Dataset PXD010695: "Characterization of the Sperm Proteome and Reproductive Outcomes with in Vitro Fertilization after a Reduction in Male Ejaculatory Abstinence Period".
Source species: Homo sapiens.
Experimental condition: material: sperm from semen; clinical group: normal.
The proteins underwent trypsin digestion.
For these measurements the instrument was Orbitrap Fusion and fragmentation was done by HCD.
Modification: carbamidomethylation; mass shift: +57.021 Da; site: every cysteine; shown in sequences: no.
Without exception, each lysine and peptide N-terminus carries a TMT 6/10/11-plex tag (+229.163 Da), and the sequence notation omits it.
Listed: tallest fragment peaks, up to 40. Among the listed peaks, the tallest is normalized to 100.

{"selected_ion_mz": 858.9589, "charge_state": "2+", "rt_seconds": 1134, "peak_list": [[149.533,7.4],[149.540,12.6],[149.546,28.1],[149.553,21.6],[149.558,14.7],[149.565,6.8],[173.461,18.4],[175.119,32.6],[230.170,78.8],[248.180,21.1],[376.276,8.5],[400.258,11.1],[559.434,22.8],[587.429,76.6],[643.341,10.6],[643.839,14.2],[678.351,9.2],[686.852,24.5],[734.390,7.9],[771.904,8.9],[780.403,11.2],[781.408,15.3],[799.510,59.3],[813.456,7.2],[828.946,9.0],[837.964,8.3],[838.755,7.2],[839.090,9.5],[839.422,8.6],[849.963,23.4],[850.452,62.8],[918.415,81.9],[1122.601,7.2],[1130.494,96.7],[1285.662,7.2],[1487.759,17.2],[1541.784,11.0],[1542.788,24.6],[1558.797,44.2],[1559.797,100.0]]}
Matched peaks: y1 at 175.119, y7 at 918.415, y9 at 1130.494, b1 at 587.429, b3 at 799.510, b5 at 1122.601, b6 at 1285.662, b6²⁺ at 643.341, b7²⁺ at 686.852, b9²⁺ at 771.904, b8-H2O²⁺ at 734.390, a1 at 559.434, precursor-H2O²⁺ at 849.963, precursor-NH3²⁺ at 850.452, intact tag at 230.170, b6²⁺ M+1 at 643.839
Leading candidate: KPDCYYSIGR
Confidence in the match: 0.99
Modified residues: only the fixed ones
Formula: C71[13C]8H123N17[15N]2O21S
Theoretical neutral mass: 1715.9071 Da
Cleavages seen: 6 of 9
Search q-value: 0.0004
Residues whose order the peaks leave open: P2-D3, C4-Y5, I8-G9